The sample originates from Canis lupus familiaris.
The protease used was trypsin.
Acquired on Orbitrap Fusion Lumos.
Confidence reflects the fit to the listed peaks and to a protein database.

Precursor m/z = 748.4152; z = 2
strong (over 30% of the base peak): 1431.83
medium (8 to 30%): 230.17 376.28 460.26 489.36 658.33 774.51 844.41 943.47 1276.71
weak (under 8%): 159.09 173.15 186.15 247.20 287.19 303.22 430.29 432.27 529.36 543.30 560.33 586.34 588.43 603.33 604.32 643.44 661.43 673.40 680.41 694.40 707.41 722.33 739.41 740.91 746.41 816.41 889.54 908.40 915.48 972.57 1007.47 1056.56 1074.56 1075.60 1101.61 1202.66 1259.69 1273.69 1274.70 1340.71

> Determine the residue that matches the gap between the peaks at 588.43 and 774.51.
The spacing of 186.08 matches tryptophan (W), whose residue mass is 186.08.

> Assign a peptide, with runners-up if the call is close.
* [TMT6plex]-TEM[Oxidation]DWVLK[TMT6plex] (0.99)

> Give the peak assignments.
m/z 159.09: imm. W
m/z 230.17: cleaved tag
m/z 303.22: a1
m/z 376.28: y1
m/z 432.27: a2
m/z 460.26: b2
m/z 489.36: y2
m/z 543.30: b3-CH4SO
m/z 588.43: y3
m/z 658.33: b4-CH4SO
m/z 722.33: b4
m/z 739.41: prec-H2O++
m/z 774.51: y4
m/z 844.41: b5-CH4SO
m/z 889.54: y5
m/z 908.40: b5
m/z 943.47: b6-CH4SO
m/z 972.57: y6-CH4SO
m/z 1007.47: b6
m/z 1056.56: b7-CH4SO
m/z 1101.61: y7-CH4SO

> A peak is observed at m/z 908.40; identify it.
Peak m/z 908.40 -> b5: the first 5 residues (TEMDW), charge 1+.